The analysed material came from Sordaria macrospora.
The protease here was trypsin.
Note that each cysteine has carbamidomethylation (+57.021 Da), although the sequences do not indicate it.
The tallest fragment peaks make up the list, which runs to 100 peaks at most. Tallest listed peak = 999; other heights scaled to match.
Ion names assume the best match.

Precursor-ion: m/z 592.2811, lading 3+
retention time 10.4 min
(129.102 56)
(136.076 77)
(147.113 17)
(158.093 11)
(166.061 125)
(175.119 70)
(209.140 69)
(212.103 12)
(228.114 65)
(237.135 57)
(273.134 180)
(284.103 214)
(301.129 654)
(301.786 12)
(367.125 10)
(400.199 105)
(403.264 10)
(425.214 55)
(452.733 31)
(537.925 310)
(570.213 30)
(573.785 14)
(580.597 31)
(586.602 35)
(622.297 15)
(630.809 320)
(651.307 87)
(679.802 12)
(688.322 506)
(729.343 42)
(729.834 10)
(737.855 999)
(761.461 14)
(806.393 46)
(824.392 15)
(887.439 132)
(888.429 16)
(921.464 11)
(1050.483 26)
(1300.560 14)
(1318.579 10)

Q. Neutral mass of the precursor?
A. 1773.821 Da, from (m/z − 1.00728) × 3.

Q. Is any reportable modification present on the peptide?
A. No modifications to list.

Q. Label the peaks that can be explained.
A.
m/z 136.076: Y immonium
m/z 158.093: y1-NH3
m/z 175.119: y1
m/z 209.140: internal-HV-CO
m/z 237.135: internal-HV
m/z 273.134: a2
m/z 301.129: b2
m/z 400.199: b3
m/z 425.214: y3
m/z 452.733: y7++
m/z 537.925: y13+++
m/z 573.785: y9++
m/z 586.602: precursor-NH3+++
m/z 622.297: y10-NH3++
m/z 630.809: y10++
m/z 651.307: y5
m/z 679.802: y11-NH3++
m/z 688.322: y11++
m/z 729.343: y12-NH3++
m/z 737.855: y12++
m/z 806.393: y13++
m/z 887.439: y7-NH3

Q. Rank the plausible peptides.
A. YHVDNNQPRPESYR, probability 0.99